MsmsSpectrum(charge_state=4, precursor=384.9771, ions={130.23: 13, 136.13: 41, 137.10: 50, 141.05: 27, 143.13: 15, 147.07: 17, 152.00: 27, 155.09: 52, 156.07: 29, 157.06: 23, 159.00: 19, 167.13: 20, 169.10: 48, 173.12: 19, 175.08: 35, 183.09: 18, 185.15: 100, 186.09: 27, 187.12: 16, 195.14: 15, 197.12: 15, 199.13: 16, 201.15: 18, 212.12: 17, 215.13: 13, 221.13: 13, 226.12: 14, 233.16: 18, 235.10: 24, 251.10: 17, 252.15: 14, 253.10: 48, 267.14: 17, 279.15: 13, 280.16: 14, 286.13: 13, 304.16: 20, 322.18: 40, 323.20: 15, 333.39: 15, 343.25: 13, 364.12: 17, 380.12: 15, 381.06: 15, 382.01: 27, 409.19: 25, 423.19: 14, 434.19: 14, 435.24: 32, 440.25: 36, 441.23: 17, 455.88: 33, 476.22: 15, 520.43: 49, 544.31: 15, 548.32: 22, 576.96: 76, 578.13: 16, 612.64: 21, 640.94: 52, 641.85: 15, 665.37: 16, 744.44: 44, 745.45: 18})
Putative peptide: GQAGALER(+10.01)PVLIHR(+10.01)
Est. probability: 99%
Calculated mass: 1535.8799 Da
Error: -0.4 ppm
Matched intensity: 34%
Backbone bonds with an ion: 10 of 13
Source protein: Threonine--tRNA ligase, mitochondrial (TARS2, Q9BW92)
Residues: 573-586
Ion assignments: {"y1 +R(+10.01)": 185.15, "y2 +H": 322.18, "y3 +I": 435.24, "y4 +L": 548.32, "y6 +PV": 744.44, "y7++ +R(+10.01)": 455.88, "y8++ +E": 520.43, "y9++ +L": 576.96, "y10++ +A": 612.64, "y11++ +G": 640.94, "y1-H2O": 167.13, "a4": 286.13, "y2-H2O or y7+++": 304.16, "y6 isotope": 745.45}

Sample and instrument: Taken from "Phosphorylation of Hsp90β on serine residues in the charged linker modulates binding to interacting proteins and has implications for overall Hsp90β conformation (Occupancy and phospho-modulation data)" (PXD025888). Organism(s): Homo sapiens. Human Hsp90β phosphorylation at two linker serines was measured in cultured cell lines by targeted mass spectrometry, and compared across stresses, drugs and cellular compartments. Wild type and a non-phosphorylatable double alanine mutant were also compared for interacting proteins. The mass spectrometer used for acquisition was Orbitrap Fusion. Fragment tolerance: 0.5 m/z.